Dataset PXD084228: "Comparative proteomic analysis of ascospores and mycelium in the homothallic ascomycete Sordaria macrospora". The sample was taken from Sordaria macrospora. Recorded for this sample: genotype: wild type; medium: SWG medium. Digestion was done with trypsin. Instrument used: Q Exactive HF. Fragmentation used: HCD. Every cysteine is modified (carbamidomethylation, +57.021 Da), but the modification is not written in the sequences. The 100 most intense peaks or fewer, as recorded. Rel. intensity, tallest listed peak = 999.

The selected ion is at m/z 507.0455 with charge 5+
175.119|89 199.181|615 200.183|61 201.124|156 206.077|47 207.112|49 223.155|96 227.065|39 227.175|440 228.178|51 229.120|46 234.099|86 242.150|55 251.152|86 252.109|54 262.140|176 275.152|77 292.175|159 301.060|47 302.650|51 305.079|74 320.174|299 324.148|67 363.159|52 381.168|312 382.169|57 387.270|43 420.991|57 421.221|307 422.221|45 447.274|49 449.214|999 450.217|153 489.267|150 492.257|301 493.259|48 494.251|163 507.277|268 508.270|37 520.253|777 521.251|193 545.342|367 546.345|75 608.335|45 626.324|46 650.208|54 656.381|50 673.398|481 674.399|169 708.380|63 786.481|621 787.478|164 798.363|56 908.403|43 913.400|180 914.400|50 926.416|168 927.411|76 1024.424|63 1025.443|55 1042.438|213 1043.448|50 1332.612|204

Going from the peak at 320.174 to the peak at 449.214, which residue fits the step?
The two peaks differ by 129.040; this matches glutamate (E), residue mass 129.043.

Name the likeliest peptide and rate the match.
RYEAYGWHILTVEDGDHNLDK
Confidence in the match: 0.99

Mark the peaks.
b3+ at 449.214; b4+ at 520.253; int. GWH at 381.168; a3+ at 421.221; a4+ at 492.257; b2+ at 320.174; y9+ at 1042.438; y8+ at 913.400; y2+ at 262.140; b7+ at 926.416; int. GWHI at 494.251; a2+ at 292.175; int. TV at 201.124; b3+ 13C at 450.217; y4+ at 489.267; int. HI-CO at 223.155; int. HI at 251.152; int. WH at 324.148; y9-H2O+ at 1024.424; int. GWH 13C at 382.169; int. HN at 252.109; y9+ 13C at 1043.448; y8+ 13C at 914.400; a4+ 13C at 493.259; y5+ at 626.324; int. VE at 229.120; a3+ 13C at 422.221; b7-H2O+ at 908.403
Likely also present: LLLQSAIVR, charge 2, m/z 506.83; its peaks: y1+ at 175.119; b2+ at 227.175; y3+ at 387.270; y5+ at 545.342; y6+ at 673.398; y7+ at 786.481